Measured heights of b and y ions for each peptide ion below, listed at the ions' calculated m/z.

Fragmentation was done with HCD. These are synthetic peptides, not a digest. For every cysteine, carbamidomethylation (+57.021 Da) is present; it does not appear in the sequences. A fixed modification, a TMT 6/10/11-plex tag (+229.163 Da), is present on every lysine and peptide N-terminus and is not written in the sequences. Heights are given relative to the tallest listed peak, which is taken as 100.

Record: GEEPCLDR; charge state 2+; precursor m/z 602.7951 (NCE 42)
175.119 / 100 "y(1)"; 545.277 / 62 "b(3)"; 660.313 / 36 "y(5)"; 416.234 / 27 "b(2)"; 802.360 / 14 "b(5)"; 1030.471 / 10 "b(7)"; 287.192 / 7 "b(1)"; 642.330 / 7 "b(4)"; 789.356 / 6 "y(6)"; 290.146 / 5 "y(2)";
403.230 / 5 "y(3)"; 563.261 / 2 "y(4)"; 915.444 / 2 "b(6)"; 918.399 / 1 "y(7)"

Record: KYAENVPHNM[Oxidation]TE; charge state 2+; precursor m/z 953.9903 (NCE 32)
1163.682 / 100 "b(6)"; 744.298 / 73 "y(6)"; 1064.614 / 61 "b(5)"; 582.345 / 55 "b(6) 2+"; 756.422 / 47 "b(9) 2+"; 699.401 / 41 "b(8) 2+"; 587.428 / 19 "b(1)"; 950.571 / 16 "b(4)"; 829.940 / 14 "b(10) 2+"; 630.871 / 13 "b(7) 2+";
647.245 / 13 "y(5)"; 510.186 / 9 "y(4)"; 750.491 / 7 "b(2)"; 1397.794 / 6 "b(8)"; 880.464 / 5 "b(11) 2+"; 843.367 / 3 "y(7)"; 249.108 / 2 "y(2)"; 957.409 / 2 "y(8)"; 1260.735 / 2 "b(7)"

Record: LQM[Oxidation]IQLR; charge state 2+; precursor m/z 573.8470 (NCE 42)
175.119 / 100 "y(1)"; 471.313 / 81 "b(2)"; 343.254 / 53 "b(1)"; 618.348 / 20 "b(3)"; 529.346 / 18 "y(4)"; 288.203 / 13 "y(2)"; 416.262 / 9 "y(3)"; 731.432 / 7 "b(4)"; 859.491 / 4 "b(5)"

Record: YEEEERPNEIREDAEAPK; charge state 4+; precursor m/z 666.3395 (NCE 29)
640.304 / 100 "b(13) 3+"; 628.332 / 72 "y(14) 3+"; 473.328 / 60 "y(2)"; 629.354 / 57 "y(9) 2+"; 744.445 / 48 "y(5)"; 780.361 / 47 "b(4)"; 703.325 / 37 "b(9) 2+"; 799.423 / 36 "y(12) 2+"; 544.366 / 22 "y(3)"; 237.168 / 21 "y(2) 2+";
533.256 / 21 "b(6) 2+"; 706.997 / 19 "b(15) 3+"; 651.319 / 18 "b(3)"; 671.346 / 15 "y(15) 3+"; 376.276 / 13 "y(1)"; 522.276 / 11 "b(2)"; 585.318 / 11 "y(13) 3+"; 714.361 / 11 "y(16) 3+"; 909.404 / 9 "b(5)"; 673.408 / 8 "y(4)";
663.983 / 7 "b(14) 3+"; 757.375 / 6 "y(17) 3+"; 393.234 / 5 "b(1)"; 558.948 / 5 "b(11) 3+"; 638.804 / 5 "b(8) 2+"; 730.676 / 5 "b(16) 3+"; 759.867 / 5 "b(10) 2+"; 988.515 / 4 "y(7)"; 601.962 / 3 "b(12) 3+"; 693.875 / 3 "y(10) 2+";
859.472 / 3 "y(6)"; 272.686 / 2 "y(3) 2+"; 750.896 / 2 "y(11) 2+"; 763.027 / 2 "b(17) 3+"; 1065.505 / 2 "b(6)"; 1095.511 / 2 "b(16) 2+"

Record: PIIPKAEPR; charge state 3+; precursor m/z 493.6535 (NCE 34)
272.172 / 100 "y(2)"; 604.394 / 71 "b(7) 2+"; 175.119 / 17 "y(1)"; 440.307 / 10 "b(2)"; 553.391 / 10 "b(3)"; 539.873 / 8 "b(6) 2+"; 504.355 / 5 "b(5) 2+"; 926.562 / 5 "y(6)"; 463.785 / 4 "y(6) 2+"; 520.327 / 3 "y(7) 2+";
652.921 / 2 "b(8) 2+"